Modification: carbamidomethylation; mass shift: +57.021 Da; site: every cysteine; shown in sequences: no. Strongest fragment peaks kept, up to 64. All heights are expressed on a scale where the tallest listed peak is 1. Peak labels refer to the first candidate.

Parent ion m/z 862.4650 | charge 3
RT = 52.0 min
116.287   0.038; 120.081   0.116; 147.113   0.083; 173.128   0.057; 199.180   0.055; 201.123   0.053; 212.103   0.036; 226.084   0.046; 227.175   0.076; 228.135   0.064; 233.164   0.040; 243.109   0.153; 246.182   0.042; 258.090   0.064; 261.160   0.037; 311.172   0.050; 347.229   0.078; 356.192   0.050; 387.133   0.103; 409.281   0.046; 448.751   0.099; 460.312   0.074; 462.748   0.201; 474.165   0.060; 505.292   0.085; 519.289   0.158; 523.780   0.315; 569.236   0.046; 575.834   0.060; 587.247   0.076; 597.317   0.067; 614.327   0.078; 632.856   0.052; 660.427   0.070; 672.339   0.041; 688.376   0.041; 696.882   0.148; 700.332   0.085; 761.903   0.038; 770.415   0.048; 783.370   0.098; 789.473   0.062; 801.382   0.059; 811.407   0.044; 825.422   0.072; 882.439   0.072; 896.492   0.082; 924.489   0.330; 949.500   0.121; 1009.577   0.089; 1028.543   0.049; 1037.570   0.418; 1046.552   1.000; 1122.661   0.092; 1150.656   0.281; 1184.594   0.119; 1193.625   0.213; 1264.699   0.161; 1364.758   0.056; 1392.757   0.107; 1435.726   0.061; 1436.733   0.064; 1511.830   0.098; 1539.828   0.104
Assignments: y1 = 147.11; y2 = 246.18; y3 = 347.23; y4 = 460.31; y6 = 660.43; y7 = 789.47; y8 = 949.50; y9 = 1046.55; y9²⁺ = 523.78; y10 = 1193.63; y10²⁺ = 597.32; y12 = 1435.73; b2 = 201.12; b5 = 614.33; b6²⁺ = 356.19; b7 = 825.42; b8 = 924.49; b8²⁺ = 462.75; b9 = 1037.57; b9²⁺ = 519.29; b10 = 1150.66; b10²⁺ = 575.83; b11 = 1264.70; b11²⁺ = 632.86; b12 = 1392.76; b12²⁺ = 696.88; b13 = 1539.83; b13²⁺ = 770.42; y9-H2O = 1028.54; b3-H2O = 311.17; b12-NH3²⁺ = 688.38; b13-NH3²⁺ = 761.90; a2 = 173.13; a8 = 896.49; a9 = 1009.58; a10 = 1122.66; a12 = 1364.76; a13 = 1511.83; int. LL-CO = 199.18; int. PN = 212.10; int. LL = 227.18; int. LN = 228.14; int. NQ = 243.11; int. PC = 258.09; int. PCE = 387.13; int. PCES = 474.17; int. PCESL = 587.25; int. PCESLL = 700.33; imm(F) = 120.08; y12+i = 1436.73
Sequence: LSQERPNVLLNQFPCESLLTVK
Est. probability: 99%
Modifications: only the fixed ones | Chemical formula: C114H189N31O35S | Explained intensity: 88% | Bonds covered: 17 of 21 | From protein: Tubulin tyrosine ligase like 12 (TTLL12, Q08E58) | Taxon: Bos taurus | Precursor neutral mass: 2584.373 Da

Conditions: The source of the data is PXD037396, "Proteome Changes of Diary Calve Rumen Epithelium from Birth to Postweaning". Sample: Bos taurus. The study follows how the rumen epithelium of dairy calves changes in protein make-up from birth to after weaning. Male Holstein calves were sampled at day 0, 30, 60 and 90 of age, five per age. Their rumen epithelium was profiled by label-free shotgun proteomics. Recorded for this sample: strain: Holstein; material: rumen epithelium. Peptides were generated by digestion with trypsin. Instrument: Q Exactive HF (fragmentation by HCD).